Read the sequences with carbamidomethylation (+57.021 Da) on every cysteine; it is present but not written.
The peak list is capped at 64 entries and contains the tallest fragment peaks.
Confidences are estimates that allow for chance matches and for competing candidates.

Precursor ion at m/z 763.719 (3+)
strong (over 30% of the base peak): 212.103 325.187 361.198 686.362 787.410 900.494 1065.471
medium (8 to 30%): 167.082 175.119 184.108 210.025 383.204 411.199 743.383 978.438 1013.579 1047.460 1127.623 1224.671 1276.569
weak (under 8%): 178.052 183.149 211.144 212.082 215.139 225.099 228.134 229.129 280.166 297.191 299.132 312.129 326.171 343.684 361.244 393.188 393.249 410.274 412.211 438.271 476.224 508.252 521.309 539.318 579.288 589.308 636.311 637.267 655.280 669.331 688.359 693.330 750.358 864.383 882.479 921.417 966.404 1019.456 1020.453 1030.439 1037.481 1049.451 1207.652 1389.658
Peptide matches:
#1 VSSHPAGGGNGGSPNLLTPLDWR - secure
Monoisotopic mass: 2288.1298 Da
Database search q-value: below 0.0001
Measured neutral mass: 2288.135 Da
Assigned peaks: 175.119 -> y1; 361.198 -> y2; 476.224 -> y3; 589.308 -> y4; 686.362 -> y5; 343.684 -> y5^2; 787.410 -> y6; 900.494 -> y7; 1013.579 -> y8; 1127.623 -> y9; 1224.671 -> y10; 411.199 -> b4; 508.252 -> b5; 579.288 -> b6; 636.311 -> b7; 693.330 -> b8; 750.358 -> b9; 921.417 -> b11; 978.438 -> b12; 1065.471 -> b13; 1276.569 -> b15; 1389.658 -> b16; 669.331 -> y5-17; 882.479 -> y7-18; 1207.652 -> y10-17; 393.188 -> b4-18; 1047.460 -> b13-18; 383.204 -> a4; 1037.481 -> a13; 183.149 -> PL-28 internal; 184.108 -> PN-28 internal; 211.144 -> PL internal; 212.103 -> PN internal; 215.139 -> LT internal; 225.099 -> SH internal; 228.134 -> NL internal; 299.132 -> SPN internal; 312.129 -> SSH internal; 325.187 -> PNL internal; 326.171 -> PLD internal; 438.271 -> PNLL internal; 539.318 -> PNLLT internal

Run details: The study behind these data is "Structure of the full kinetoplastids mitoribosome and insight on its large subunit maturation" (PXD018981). Organisms in this study: Leishmania tarentolae and Trypanosoma cruzi cruzi. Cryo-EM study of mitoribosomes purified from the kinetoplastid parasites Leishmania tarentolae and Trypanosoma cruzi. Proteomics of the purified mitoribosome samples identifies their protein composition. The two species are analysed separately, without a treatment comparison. Digest: trypsin. The instrument in this experiment was Q Exactive; ions were fragmented by HCD.